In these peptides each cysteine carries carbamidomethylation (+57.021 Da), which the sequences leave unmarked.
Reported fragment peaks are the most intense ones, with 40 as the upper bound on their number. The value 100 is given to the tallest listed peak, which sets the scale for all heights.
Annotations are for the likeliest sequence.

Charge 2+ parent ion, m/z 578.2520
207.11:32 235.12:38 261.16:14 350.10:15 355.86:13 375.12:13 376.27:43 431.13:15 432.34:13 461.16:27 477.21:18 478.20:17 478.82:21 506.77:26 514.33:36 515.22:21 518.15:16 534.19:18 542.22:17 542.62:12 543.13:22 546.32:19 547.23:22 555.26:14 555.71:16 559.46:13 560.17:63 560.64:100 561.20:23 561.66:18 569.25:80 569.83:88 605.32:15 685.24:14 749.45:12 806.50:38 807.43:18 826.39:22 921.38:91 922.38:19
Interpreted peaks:
- y3, 376.27
- y4, 477.21
- y5, 605.32
- y7, 749.45
- y7^2+, 375.12
- y8, 806.50
- y9, 921.38
- y9^2+, 461.16
- b2, 235.12
- b3, 350.10
- a2, 207.11
- precursor-18^2+, 569.25
- y8 isotope, 807.43
- y9 isotope, 922.38
Proposed peptide: AYDGGSQTNSR [99%]
PTMs: none
Formula: C45H70N16O20
Calculated mass: 1154.4952 Da
Precursor mass error: -5.0 ppm
Backbone bonds with an ion: 6 of 10
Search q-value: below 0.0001
From protein: TauD/TfdA-like domain-containing protein (AB1Y20_000568, A0AB34K5R7)
Protein's organism: Prymnesium parvum
Precursor neutral mass: 1154.489 Da

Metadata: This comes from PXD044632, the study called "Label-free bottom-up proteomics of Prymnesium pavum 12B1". Taxonomy: Prymnesium parvum. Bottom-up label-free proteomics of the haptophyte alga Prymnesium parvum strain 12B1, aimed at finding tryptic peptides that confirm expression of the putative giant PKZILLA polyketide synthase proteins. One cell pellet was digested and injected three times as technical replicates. Experimental condition: strain: 12B1; material: lyophilized cell pellet; extract: tryptic peptides (urea/SDS lysate). Digestion was done with trypsin. Fragmentation: CID; instrument: Orbitrap Fusion. Low-resolution MS/MS; allow 0.5 m/z on fragment masses.